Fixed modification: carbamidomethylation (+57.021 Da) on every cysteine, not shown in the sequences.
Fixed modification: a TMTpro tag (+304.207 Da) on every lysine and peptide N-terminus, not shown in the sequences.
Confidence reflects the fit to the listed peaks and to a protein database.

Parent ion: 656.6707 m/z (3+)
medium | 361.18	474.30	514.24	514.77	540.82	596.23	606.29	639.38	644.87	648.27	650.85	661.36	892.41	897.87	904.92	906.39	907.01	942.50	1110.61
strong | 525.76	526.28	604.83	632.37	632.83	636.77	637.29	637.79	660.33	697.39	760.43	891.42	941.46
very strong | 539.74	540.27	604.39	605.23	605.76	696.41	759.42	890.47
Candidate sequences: {"LYDTSGHMVWIGER": "almost certain, 99%"}
Modified residues: only the fixed ones; Calculated mass: 1966.9896 Da; Precursor mass error: +0.4 ppm; Explained intensity: 45%; Bonds covered: 8 of 13; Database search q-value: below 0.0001; Organism: Streptomyces formicae; Order not fixed by the main ion series: L1-D3, T4-G6, G12-E13
Ion assignments:
  539.74 b7^2
  759.42 y6
  605.76 b8^2
  696.41 b3
  890.47 y7
  637.29 y11^2
  941.46 b6
  660.33 y5
  697.39 b3+i
  942.50 b6+i
  596.23 b8-18^2
  897.87 b13^2
  514.24 y8^2
  474.30 y4
  361.18 y3
  650.85 precursor-18^3

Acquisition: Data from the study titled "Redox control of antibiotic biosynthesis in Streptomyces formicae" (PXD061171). The sample comes from Streptomyces formicae. Recorded for this sample: material: whole-cell biomass; medium: SFM agar; time: 5 days growth. Proteins were digested with trypsin. Fragmentation was carried out by CID, with Orbitrap Eclipse as the instrument. Fragment masses are of low resolution, good to about 0.5 m/z.